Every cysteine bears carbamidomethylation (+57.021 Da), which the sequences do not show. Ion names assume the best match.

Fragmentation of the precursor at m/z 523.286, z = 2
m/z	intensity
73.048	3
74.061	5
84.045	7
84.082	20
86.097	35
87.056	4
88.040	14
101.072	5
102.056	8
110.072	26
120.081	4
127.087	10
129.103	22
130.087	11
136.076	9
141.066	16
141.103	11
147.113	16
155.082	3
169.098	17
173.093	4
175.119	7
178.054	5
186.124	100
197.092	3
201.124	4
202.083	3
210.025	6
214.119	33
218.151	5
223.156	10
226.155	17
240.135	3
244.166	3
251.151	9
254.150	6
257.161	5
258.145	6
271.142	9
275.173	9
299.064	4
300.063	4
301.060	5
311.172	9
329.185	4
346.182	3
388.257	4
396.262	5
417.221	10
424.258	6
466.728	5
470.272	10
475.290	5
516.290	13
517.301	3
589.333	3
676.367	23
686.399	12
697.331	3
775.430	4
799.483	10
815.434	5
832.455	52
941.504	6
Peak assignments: 147.113 [y1], 275.173 [y2], 388.257 [y3], 475.290 [y4], 589.333 [y5], 676.367 [y6], 775.430 [y7], 832.455 [y8], 214.119 [b2], 271.142 [b3], 129.103 [y1-H2O], 130.087 [y1-NH3], 257.161 [y2-H2O], 258.145 [y2-NH3], 815.434 [y8-NH3], 197.092 [b2-NH3], 87.056 [a1], 186.124 [a2], 201.124 [SL internal], 202.083 [SN internal], 311.172 [SLQ-H2O internal], 329.185 [SLQ internal], 84.045 [imm Q-NH3], 84.082 [imm K-NH3], 86.097 [imm L/I], 101.072 [imm Q]
Peptide: NVGVSNSLQK, secure, 99%
Molecular formula: C43H76N14O16; Calculated mass: 1044.5564 Da; Bonds covered: 8 of 9; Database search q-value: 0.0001; Measured neutral mass: 1044.557 Da; Residues the ladder does not order: N1-V2

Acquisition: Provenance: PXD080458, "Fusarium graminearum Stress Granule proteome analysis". This one is from Fusarium graminearum. Sample conditions: extract: stress granule-enriched fraction. The digesting enzyme was trypsin. The instrument in this experiment was Q Exactive.